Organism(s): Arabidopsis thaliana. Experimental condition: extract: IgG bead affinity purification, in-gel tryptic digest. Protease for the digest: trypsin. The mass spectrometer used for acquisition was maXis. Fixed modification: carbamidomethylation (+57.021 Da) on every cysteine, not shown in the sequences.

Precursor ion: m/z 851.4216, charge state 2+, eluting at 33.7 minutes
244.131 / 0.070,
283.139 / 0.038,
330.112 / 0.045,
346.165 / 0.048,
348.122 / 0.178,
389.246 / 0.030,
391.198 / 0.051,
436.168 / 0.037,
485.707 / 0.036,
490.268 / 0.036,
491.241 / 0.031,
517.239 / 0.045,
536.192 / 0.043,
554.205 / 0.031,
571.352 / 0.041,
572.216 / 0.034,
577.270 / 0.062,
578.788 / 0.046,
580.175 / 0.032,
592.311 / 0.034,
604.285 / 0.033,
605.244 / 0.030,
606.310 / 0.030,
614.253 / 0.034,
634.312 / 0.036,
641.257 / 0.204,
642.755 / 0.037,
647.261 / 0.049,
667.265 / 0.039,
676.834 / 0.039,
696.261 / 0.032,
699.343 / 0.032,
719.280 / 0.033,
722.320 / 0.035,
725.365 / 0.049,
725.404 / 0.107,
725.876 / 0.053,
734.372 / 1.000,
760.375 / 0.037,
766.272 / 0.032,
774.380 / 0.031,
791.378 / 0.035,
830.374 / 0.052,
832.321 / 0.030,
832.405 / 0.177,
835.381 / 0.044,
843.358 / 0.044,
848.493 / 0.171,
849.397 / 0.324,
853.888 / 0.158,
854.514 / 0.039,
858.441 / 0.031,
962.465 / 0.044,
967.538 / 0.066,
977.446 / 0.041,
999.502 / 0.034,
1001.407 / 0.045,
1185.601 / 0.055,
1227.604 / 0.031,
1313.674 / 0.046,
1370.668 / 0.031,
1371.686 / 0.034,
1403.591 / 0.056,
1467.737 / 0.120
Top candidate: AYPGGASMEIHQALTR (0.90)
Modifications: none | Formula: C73H116N22O23S | Monoisotopic mass: 1700.8304 Da | Error: -1.1 ppm | Bond coverage: 7 of 15 | Peptide ends: one end was not made by the enzyme | Order taken from the database: A1-Y2, G5-A6, S7-M8, E9-I10, H11-A13, L14-R16
Ions assigned:
283.139: internal PGGA
330.112: internal SME-H2O
348.122: internal SME
389.246: y3
517.239: b6
676.834: y13-H2O++
725.365: y14-H2O++
725.404: y6
734.372: y14++
967.538: y8
977.446: b10
1185.601: y10
1313.674: y12
1370.668: y13
1467.737: y14